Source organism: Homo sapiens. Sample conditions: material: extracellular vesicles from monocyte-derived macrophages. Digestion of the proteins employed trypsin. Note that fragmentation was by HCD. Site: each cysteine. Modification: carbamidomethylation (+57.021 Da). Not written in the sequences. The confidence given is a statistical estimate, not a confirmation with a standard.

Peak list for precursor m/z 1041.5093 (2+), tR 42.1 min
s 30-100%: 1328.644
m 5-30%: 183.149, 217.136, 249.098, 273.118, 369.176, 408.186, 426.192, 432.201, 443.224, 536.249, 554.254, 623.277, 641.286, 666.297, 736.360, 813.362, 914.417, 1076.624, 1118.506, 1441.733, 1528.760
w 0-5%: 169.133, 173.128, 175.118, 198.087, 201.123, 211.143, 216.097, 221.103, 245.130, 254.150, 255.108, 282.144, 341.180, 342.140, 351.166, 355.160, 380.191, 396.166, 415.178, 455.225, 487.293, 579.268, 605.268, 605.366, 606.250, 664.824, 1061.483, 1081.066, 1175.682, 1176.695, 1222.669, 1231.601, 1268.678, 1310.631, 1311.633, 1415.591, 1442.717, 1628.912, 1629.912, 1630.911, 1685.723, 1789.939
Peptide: (pyro)-QGLSGQSLPLGFTFSFPCR, very strong
Formula: C95H140N24O27S
Mass error: +0.0 ppm
Explained intensity: 80%
Bond coverage: 15 of 18
From protein: Hexokinase-3 (HK3, P52790)
Organism: Homo sapiens
Neutral mass: 2081.004 Da
Residues the ladder does not order: Q1-L3, P17-C18
Annotated peaks: 173.128 -> int. LS-CO; 175.118 -> y1; 183.149 -> int. LP-CO; 198.087 -> int. QS-H2O; 201.123 -> int. LS; 211.143 -> int. LP; 216.097 -> int. QS; 245.130 -> int. FP; 254.150 -> a3; 255.108 -> int. SGQ-H2O; 273.118 -> int. SGQ; 282.144 -> b3; 341.180 -> a4; 351.166 -> b4-H2O; 369.176 -> b4; 408.186 -> b5-H2O; 415.178 -> y3-NH3; 426.192 -> b5; 432.201 -> y3; 536.249 -> b6-H2O; 554.254 -> b6; 579.268 -> y4; 623.277 -> b7-H2O; 641.286 -> b7; 664.824 -> y11++; 666.297 -> y5; 736.360 -> b8-H2O; 813.362 -> y6; 914.417 -> y7; 1061.483 -> y8; 1118.506 -> y9; 1231.601 -> y10; 1310.631 -> y11-H2O; 1311.633 -> y11-H2O isotope; 1328.644 -> y11; 1441.733 -> y12; 1528.760 -> y13